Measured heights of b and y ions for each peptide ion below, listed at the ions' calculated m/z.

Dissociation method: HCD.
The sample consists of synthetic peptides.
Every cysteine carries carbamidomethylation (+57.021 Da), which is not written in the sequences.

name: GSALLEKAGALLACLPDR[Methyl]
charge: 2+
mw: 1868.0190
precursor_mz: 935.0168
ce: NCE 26
masses: [189.135, 329.182, 401.214, 442.266, 514.298, 571.309, 649.866, 674.329, 699.404, 714.387, 745.366, 770.441, 770.929, 827.462, 858.450, 862.990, 898.499, 971.534, 1011.583, 1042.571, 1099.593, 1124.667, 1170.630, 1195.704, 1298.725, 1427.767, 1468.819, 1680.899]
heights: [22, 22, 21, 18, 5, 26, 32, 21, 6, 7, 35, 55, 21, 29, 36, 14, 23, 26, 24, 21, 100, 21, 92, 12, 33, 21, 18, 5]
assignment: ["y1", "b4", "y3", "b5", "y4", "b6", "y12++", "y5", "b7", "y13++", "y6", "b8", "y14++", "b9", "y7", "y16++", "b10", "y8", "b11", "y9", "y10", "b12", "y11", "b13", "y12", "y13", "b15", "b17"]

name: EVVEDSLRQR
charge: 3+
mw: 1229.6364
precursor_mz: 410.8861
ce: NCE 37
masses: [175.119, 229.118, 230.143, 286.685, 303.178, 330.201, 387.714, 452.236, 457.229, 459.279, 501.770, 551.304, 659.395, 774.422, 903.464]
heights: [28, 11, 2, 4, 14, 100, 44, 91, 2, 2, 77, 3, 2, 2, 2]
assignment: ["y1", "b2", "y3++", "y4++", "y2", "y5++", "y6++", "y7++", "b4", "y3", "y8++", "y9++", "y5", "y6", "y7"]

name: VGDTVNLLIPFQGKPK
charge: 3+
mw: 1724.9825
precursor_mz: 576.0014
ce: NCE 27
masses: [147.113, 157.097, 244.166, 272.124, 373.172, 401.235, 429.282, 457.777, 472.240, 557.341, 570.861, 586.283, 627.882, 677.416, 699.367, 704.409, 727.940, 785.454, 801.462, 812.451, 813.964, 914.546, 925.535, 1027.630, 1140.714, 1254.757]
heights: [1, 11, 7, 5, 3, 56, 5, 6, 2, 7, 2, 5, 8, 7, 18, 7, 8, 21, 100, 19, 55, 16, 4, 9, 2, 2]
assignment: ["y1", "b2", "y2", "b3", "b4", "y7++", "y4", "y8++", "b5", "y5", "y10++", "b6", "y11++", "y12++", "b7", "y6", "y13++", "y14++", "y7", "b8", "y15++", "y8", "b9", "y9", "y10", "y11"]